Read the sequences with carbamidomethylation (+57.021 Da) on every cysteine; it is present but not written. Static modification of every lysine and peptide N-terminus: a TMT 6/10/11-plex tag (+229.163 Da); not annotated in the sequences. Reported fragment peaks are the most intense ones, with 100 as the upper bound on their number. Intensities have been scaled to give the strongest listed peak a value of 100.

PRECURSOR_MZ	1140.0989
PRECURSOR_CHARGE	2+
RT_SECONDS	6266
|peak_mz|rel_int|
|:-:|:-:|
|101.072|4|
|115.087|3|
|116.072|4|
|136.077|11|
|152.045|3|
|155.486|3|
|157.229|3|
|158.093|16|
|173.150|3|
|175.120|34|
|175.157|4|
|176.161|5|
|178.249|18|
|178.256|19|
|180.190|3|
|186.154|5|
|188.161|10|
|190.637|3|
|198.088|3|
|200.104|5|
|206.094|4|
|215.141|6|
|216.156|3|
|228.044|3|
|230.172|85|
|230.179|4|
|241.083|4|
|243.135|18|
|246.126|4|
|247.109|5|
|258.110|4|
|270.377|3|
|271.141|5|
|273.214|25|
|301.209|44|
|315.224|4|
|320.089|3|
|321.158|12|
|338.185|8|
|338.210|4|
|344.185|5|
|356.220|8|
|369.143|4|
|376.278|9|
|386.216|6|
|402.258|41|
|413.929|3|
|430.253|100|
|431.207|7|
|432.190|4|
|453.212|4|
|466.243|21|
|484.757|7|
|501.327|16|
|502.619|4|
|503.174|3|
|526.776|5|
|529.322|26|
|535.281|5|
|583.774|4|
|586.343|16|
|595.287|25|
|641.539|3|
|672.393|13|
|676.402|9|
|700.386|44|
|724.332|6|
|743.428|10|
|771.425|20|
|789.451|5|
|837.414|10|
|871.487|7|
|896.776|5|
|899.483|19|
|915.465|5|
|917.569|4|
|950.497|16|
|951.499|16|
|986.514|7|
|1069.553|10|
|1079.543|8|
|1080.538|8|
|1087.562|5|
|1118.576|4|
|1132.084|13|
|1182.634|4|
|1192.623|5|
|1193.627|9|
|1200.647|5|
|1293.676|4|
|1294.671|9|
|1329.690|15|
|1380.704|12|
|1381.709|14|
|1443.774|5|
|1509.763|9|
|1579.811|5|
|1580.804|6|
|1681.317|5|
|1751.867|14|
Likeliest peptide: AEVGNAQSTLELLEEQYR (0.99)
PTMs: only the fixed ones
Formula: C95[13C]4H160N25[15N]O35
Mass error: +8.3 ppm
Intensity explained: 74%
Bond coverage: 17 of 17
Peak labels: 101.072 Imm-Q, 136.077 Imm-Y, 158.093 y1-NH3, 175.120 y1, 200.104 int(AQ), 215.141 int(TL), 230.172 whole tag, 243.135 int(LE), 258.110 int(EQ), 271.141 int(VGN), 273.214 a1, 301.209 b1, 321.158 y2-NH3, 338.185 y2, 338.210 int(LEL-H2O), 344.185 int(TLE), 356.220 int(LEL), 402.258 a2, 430.253 b2, 466.243 y3, 501.327 a3, 529.322 b3, 586.343 b4, 595.287 y4, 672.393 a5, 700.386 b5, 724.332 y5, 743.428 a6, 771.425 b6, 837.414 y6, 871.487 a7, 899.483 b7, 950.497 y7, 951.499 y7 iso1, 986.514 b8, 1069.553 b9-H2O, 1079.543 y8, 1080.538 y8 iso1, 1087.562 b9, 1182.634 b10-H2O, 1192.623 y9, 1200.647 b10, 1293.676 y10, 1329.690 b11, 1380.704 y11, 1381.709 y11 iso1, 1579.811 y13, 1580.804 y13 iso1

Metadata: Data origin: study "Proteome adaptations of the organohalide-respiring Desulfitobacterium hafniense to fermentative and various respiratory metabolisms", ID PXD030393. Derived from Desulfitobacterium hafniense DCB-2. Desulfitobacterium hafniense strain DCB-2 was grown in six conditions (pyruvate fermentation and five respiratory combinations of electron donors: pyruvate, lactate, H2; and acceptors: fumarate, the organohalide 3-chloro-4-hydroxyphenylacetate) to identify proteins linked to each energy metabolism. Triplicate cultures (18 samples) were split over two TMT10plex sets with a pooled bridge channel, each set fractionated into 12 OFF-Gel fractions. Recorded for this sample: strain: DCB-2; material: cells; extract: OFF-Gel peptide fraction; fraction: 01. The digest was prepared with trypsin. Peptides were fragmented with HCD and the spectra were recorded on Orbitrap Fusion Lumos.